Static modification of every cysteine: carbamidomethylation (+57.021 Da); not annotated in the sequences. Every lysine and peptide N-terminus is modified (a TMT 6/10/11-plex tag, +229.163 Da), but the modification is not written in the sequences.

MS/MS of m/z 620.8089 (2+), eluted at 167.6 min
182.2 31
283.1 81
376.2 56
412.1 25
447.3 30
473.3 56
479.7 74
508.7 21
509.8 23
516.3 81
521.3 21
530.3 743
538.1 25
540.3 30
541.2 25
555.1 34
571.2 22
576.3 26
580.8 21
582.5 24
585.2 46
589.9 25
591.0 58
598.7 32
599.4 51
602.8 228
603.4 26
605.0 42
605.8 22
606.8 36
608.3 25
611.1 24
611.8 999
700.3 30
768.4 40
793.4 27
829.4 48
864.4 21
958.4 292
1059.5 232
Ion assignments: y1 = 182.2, y2 = 283.1, y3 = 412.1, b3 = 585.2, b4 = 700.3, b5 = 829.4, b6 = 958.4, b7 = 1059.5, prec-H2O 2+ = 611.8
Ranked matches:
* LEIDEETY (0.50)
* IEIDEETY (0.50)
These differ only by I and L, which have the same mass.

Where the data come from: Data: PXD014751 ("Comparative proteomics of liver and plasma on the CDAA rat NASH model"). The specimen is from Rattus norvegicus. Sample details: strain: Han Wistar (RjHan:WI); time: 12 weeks on diet; diet: CDAA and CSAA animals mixed in one TMT plex. Peptides were generated by digestion with trypsin. These are CID spectra acquired on Orbitrap Fusion Lumos. Expect fragment mass errors of up to 0.5 m/z.